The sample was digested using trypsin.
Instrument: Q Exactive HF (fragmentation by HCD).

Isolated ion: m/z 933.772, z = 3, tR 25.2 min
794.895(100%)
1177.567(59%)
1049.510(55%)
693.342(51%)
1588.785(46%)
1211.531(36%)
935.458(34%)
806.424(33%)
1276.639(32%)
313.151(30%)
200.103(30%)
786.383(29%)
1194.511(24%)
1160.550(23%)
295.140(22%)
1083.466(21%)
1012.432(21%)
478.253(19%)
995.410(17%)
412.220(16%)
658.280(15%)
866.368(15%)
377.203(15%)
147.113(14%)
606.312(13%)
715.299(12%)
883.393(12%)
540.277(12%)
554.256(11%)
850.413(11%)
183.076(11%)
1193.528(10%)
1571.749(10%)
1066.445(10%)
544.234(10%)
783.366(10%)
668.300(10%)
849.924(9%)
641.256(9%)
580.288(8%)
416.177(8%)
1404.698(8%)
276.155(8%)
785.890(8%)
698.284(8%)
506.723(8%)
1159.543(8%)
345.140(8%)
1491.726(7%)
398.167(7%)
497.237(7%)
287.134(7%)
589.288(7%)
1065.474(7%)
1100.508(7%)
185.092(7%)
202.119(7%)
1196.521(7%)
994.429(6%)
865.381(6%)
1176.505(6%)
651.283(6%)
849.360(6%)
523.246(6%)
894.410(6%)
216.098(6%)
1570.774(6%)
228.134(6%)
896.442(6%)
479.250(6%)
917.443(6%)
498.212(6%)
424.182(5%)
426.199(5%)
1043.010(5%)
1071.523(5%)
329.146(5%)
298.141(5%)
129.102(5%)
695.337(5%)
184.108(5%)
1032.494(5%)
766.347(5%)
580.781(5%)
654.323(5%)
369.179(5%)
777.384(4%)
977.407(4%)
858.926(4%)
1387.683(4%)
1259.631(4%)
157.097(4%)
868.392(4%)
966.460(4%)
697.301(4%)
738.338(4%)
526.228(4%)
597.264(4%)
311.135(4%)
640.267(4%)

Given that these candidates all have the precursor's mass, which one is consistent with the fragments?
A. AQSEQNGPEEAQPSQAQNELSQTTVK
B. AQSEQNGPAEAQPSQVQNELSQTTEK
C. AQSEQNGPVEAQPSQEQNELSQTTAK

Choice B (AQSEQNGPAEAQPSQVQNELSQTTEK). Matched ions (b and y): 9 for A, 29 for B and 9 for C.

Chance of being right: 0.99
Peak identities:
129.102  y1-H2O
147.113  y1
157.097  PS-CO internal
183.076  b2-NH3
185.092  PS internal
200.103  b2
216.098  QS internal
228.134  QV internal
276.155  y2
287.134  b3
295.140  QPS-H2O internal
298.141  PAE internal
311.135  EAQ-H2O internal
313.151  QPS internal
329.146  EAQ internal
345.140  QSE internal
369.179  PAEA internal
377.203  y3
398.167  b4-H2O
412.220  PSQV internal
416.177  b4
426.199  EAQP internal
478.253  y4
497.237  PAEAQ internal
526.228  b5-H2O
540.277  PSQVQ internal
544.234  b5
580.288  y10-H2O^2
580.781  y10-NH3^2
589.288  y10^2
606.312  y5
640.267  b6-H2O
641.256  b6-NH3
654.323  PSQVQN internal
658.280  b6
693.342  y6
715.299  b7
785.890  y14-H2O^2
786.383  y14-NH3^2
794.895  y14^2
806.424  y7
849.924  y15-H2O^2
850.413  y15-NH3^2
858.926  y15^2
865.381  b9-H2O
866.368  b9-NH3
883.393  b9
935.458  y8
994.429  b10-H2O
995.410  b10-NH3
1012.432  b10
1032.494  y9-NH3
1043.010  y19^2
1049.510  y9
1066.445  b11-NH3
1071.523  y20^2
1083.466  b11
1160.550  y10-NH3
1177.567  y10
1193.528  b12-H2O
1194.511  b12-NH3
1211.531  b12
1276.639  y11
1387.683  y12-NH3
1404.698  y12
1491.726  y13
1570.774  y14-H2O
1571.749  y14-NH3
1588.785  y14